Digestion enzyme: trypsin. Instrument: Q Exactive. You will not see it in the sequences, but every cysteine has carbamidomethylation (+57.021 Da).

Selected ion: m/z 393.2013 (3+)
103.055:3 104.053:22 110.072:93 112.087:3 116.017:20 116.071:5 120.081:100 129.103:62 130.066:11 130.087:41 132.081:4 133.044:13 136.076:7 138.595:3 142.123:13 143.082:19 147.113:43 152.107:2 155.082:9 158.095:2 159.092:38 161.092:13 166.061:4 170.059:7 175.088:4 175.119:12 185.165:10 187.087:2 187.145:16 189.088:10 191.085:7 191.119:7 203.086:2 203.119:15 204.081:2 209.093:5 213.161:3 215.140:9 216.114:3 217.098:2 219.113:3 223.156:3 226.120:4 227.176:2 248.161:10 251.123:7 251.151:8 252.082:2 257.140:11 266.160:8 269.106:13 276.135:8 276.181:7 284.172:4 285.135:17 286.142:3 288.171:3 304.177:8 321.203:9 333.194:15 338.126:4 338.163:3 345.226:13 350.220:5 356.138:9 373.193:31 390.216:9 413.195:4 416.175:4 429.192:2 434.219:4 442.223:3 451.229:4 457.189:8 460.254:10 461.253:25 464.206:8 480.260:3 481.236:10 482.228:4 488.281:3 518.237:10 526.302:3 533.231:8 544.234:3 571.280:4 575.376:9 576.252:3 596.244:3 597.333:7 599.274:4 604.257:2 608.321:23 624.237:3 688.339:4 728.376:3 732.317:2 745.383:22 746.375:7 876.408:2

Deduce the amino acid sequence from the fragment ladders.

The uncharged mass of the precursor at m/z 393.2013 (3+) is 1176.582 Da.

Series: y; read from: C-terminus; start: water plus a proton (19.018):
y1 147.113: +128.095 = K
y2 333.194: +186.081 = W
y3 390.216: +57.022 = G
y4 461.253: +71.037 = A
y5 608.321: +147.068 = F
y6 745.383: +137.062 = H
y7 876.408: +131.025 = M
MH+ - last y ion: 301.18 = a gap, left open

These singly charged ions give only part of the sequence: <301.18>MHFAGWK.

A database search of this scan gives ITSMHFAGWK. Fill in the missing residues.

Gap 301.18 -> ITS (301.164)
The whole peptide comes to 1176.575 Da, against 1176.582 measured.

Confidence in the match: 99%
Fragment matches: imm(M) at 104.053, imm(H) at 110.072, imm(F) at 120.081, y1-H2O at 129.103, y1-NH3 at 130.087, y1 at 147.113, imm(W) at 159.092, internal TS-CO at 161.092, a2 at 187.145, internal TS at 189.088, internal FA-CO at 191.119, b2 at 215.140, internal FA at 219.113, internal HF-CO at 257.140, internal MH at 269.106, internal FAG at 276.135, internal HF at 285.135, y2 at 333.194, internal SMH at 356.138, y6(2+) at 373.193, y3 at 390.216, internal HFAG at 413.195, internal MHF at 416.175, internal TSMH at 457.189, y4 at 461.253, y8(2+) at 482.228, y5 at 608.321, y6 at 745.383, y7 at 876.408